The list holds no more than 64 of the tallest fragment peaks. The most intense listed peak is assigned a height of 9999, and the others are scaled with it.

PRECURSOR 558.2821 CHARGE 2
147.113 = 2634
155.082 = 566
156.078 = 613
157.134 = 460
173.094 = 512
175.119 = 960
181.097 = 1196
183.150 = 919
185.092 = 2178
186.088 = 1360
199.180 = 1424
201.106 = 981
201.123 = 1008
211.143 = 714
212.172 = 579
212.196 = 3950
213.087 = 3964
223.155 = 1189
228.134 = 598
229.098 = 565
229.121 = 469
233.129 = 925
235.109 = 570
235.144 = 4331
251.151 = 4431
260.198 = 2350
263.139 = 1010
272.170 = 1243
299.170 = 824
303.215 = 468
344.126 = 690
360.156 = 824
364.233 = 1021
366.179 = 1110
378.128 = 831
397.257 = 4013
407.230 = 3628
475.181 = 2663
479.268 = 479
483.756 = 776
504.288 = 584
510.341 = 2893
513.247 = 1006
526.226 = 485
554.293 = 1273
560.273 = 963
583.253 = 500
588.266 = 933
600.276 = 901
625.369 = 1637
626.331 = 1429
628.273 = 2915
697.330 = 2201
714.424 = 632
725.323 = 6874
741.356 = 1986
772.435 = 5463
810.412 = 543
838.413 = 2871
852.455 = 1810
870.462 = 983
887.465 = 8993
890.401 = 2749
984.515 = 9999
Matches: {"MPDFDLHLK": 0.99}
Chemical formula: C51H78N12O14S
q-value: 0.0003
From protein: Neuroblast differentiation-associated protein AHNAK (AHNAK, Q09666)
Organism: Homo sapiens
Order not shown by the fragments: none
Annotation:
| m/z | ion |
|---|---|
| 147.11 | y1 |
| 201.11 | a2 |
| 229.10 | b2 |
| 260.20 | y2 |
| 344.13 | b3 |
| 360.16 | int PDF |
| 364.23 | int LHL |
| 366.18 | int DLH |
| 378.13 | int DFD |
| 397.26 | y3 |
| 475.18 | int PDFD |
| 483.76 | y8-H2O++ |
| 510.34 | y4 |
| 513.25 | int FDLH |
| 588.27 | int PDFDL |
| 625.37 | y5 |
| 725.32 | int PDFDLH |
| 772.44 | y6 |
| 887.47 | y7 |
| 984.52 | y8 |

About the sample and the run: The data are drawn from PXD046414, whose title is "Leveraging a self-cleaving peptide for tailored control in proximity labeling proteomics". Organism(s): Homo sapiens. The sample: material: cells; extract: streptavidin pull-down of biotinylated proteins. The digesting enzyme was trypsin. Mass spectrometer used: Q Exactive HF. The peak lists were processed by MaxQuant, which moves fragments of known charge to their 1+ m/z.